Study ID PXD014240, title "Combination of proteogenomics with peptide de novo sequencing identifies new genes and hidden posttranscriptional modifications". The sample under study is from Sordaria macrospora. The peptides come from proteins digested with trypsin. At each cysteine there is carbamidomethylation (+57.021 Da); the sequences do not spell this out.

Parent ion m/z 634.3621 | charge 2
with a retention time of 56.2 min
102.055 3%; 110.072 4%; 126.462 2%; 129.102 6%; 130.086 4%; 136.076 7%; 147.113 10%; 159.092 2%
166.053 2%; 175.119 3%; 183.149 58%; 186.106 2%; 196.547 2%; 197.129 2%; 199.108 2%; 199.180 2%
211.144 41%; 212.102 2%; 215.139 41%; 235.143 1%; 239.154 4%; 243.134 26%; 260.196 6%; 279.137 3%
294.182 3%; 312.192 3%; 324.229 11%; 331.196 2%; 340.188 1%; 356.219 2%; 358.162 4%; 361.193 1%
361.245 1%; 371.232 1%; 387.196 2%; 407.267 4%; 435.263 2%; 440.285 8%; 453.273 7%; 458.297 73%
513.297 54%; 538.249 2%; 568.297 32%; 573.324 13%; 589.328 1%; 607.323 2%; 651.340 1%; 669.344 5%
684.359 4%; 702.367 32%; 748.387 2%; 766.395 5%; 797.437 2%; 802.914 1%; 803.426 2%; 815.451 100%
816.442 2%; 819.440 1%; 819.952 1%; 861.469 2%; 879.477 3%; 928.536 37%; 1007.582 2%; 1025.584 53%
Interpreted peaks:
147.11  y(1)
260.20  y(2)
361.25  y(3)
458.30  y(4)
573.32  y(5)
702.37  y(6)
815.45  y(7)
928.54  y(8)
1025.58  y(9)
513.30  y(9)^2+
243.13  b(2)
340.19  b(3)
453.27  b(4)
129.10  y(1)-H2O
130.09  y(1)-NH3
440.29  y(4)-H2O
684.36  y(6)-H2O
797.44  y(7)-H2O
1007.58  y(9)-H2O
435.26  b(4)-H2O
215.14  a(2)
312.19  a(3)
183.15  int PL-CO
199.11  int PT
211.14  int PL
324.23  int PLL
356.22  int LLE
358.16  int LED
568.30  int PLLED
102.06  Imm-E
Likeliest peptide: LQ[Deamidated]PLLEDPTIK
Match confidence: very strong
Modifications: deamidation on Q2
Precursor error: +2.0 ppm
Bonds covered: 9 of 10
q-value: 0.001
From protein: NADP-dependent oxidoreductase domain-containing protein (SMACR_04649, A0A8S8ZGR5)
Position in protein: 344-354
Taxon: Sordaria macrospora
Order not fixed by the main ion series: L1-Q2